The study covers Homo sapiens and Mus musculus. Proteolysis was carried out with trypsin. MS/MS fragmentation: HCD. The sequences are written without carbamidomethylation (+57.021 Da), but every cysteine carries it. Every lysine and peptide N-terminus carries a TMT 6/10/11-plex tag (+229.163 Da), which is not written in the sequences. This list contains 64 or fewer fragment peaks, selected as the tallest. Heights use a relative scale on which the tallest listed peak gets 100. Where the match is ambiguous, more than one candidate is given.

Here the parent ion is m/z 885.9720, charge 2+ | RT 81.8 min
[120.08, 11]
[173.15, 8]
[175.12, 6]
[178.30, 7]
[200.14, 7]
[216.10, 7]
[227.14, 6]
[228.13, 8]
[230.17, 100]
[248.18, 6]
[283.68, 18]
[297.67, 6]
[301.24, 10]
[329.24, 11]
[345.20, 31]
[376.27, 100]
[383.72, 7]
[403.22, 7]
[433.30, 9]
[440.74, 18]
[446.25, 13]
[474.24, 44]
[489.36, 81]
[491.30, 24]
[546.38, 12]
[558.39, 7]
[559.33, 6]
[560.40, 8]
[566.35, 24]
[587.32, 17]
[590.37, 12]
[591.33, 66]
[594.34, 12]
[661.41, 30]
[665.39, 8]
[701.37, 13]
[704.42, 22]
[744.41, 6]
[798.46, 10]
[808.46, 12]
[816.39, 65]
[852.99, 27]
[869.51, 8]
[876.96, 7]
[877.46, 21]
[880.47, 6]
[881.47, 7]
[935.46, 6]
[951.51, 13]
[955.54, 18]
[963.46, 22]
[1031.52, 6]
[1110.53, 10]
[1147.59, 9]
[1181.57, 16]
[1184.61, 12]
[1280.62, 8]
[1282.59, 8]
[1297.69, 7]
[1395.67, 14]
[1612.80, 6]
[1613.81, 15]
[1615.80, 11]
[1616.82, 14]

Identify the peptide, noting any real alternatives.
DEINDFFAVDK, probability 0.99

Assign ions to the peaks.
{"immonium F": 120.08, "internal IN-CO": 200.14, "internal IN": 228.13, "cleaved tag": 230.17, "b1": 345.20, "y1": 376.27, "a2": 446.25, "b2": 474.24, "y2": 491.30, "a3": 559.33, "b3": 587.32, "y3": 590.37, "y4": 661.41, "b4": 701.37, "y5": 808.46, "b5": 816.39, "p-H2O²⁺": 876.96, "p-NH3²⁺": 877.46, "a6": 935.46, "y6": 955.54, "b6": 963.46, "b7": 1110.53, "b8": 1181.57, "y8": 1184.61, "b9": 1280.62, "y9": 1297.69, "b10": 1395.67}

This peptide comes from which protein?
Condensin-2 complex subunit D3 (Ncapd3, Q6ZQK0, Mus musculus), residues 1230 to 1240.

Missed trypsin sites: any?
No missed sites.

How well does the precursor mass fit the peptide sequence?
Using the theoretical m/z of 885.9694, one obtains an error of +3.0 ppm.

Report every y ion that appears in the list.
y1, y2, y3, y4, y5, y6, y8 and y9.